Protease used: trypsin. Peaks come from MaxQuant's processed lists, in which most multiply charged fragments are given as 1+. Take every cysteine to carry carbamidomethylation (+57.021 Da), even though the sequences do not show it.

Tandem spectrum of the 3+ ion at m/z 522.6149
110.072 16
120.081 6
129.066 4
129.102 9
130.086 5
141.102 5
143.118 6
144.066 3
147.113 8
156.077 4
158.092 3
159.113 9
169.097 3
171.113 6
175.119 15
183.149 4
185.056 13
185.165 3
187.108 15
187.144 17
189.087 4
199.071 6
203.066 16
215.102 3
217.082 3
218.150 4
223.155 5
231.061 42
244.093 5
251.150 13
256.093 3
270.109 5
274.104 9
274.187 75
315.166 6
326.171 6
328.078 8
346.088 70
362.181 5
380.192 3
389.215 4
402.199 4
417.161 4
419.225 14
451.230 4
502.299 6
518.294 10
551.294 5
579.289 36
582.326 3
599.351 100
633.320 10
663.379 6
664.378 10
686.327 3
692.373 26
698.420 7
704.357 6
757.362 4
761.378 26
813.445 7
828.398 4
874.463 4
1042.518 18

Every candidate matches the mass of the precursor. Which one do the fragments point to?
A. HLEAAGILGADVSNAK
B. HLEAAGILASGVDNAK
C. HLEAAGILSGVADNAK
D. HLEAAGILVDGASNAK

Candidate A, HLEAAGILGADVSNAK. Count the b and y ions that match: 13 for A, 9 for B, 9 for C and 10 for D.

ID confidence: 0.99
Interpreted peaks: imm(H) at 110.07, y1-H2O at 129.10, y1-NH3 at 130.09, y1 at 147.11, y2 at 218.15, a2 at 223.16, internal GAD at 244.09, b2 at 251.15, y3-NH3 at 315.17, b3-H2O at 362.18, b3 at 380.19, y4-NH3 at 402.20, y4 at 419.23, b4 at 451.23, y5 at 518.29, a6 at 551.29, b6 at 579.29, y6 at 633.32, a7 at 664.38, b7 at 692.37, y7 at 704.36, y8 at 761.38, y9 at 874.46